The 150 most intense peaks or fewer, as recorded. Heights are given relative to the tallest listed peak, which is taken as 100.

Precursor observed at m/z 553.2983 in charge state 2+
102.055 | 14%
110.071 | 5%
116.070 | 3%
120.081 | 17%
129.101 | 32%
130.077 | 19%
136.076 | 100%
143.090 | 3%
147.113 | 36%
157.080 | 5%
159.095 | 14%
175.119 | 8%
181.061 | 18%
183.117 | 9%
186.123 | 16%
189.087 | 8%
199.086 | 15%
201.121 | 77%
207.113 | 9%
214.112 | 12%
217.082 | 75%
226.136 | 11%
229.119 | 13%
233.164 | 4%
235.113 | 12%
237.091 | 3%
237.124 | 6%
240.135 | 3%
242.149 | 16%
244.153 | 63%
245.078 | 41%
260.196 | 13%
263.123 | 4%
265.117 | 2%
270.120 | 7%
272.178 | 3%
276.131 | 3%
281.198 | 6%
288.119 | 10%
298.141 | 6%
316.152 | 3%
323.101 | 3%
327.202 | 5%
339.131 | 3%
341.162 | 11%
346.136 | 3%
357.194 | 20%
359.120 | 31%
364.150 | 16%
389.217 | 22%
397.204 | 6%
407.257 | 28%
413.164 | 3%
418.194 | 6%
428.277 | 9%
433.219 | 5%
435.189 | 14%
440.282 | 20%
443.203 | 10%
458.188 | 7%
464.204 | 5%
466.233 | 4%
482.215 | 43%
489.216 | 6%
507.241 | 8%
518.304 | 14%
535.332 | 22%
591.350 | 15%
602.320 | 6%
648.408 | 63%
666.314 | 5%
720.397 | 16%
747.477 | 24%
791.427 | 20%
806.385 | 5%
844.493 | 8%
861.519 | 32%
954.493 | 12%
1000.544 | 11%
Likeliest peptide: DENVLQFIK
Reliability: 0.99
Precursor error: +0.5 ppm
Backbone bonds with an ion: 5 of 8
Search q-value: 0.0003
Neutral mass: 1104.582 Da
Order not fixed by the main ion series: D1-E2, L5-F7
Fragment assignments: 147.113 y1, 260.196 y2, 648.408 y5, 747.477 y6, 861.519 y7, 245.078 b2, 359.120 b3, 458.188 b4, 129.101 y1-H2O, 844.493 y7-NH3, 217.082 a2, 327.202 NVL internal, 389.217 LQF internal, 102.055 immonium E, 120.081 immonium F

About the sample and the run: Digestion: trypsin.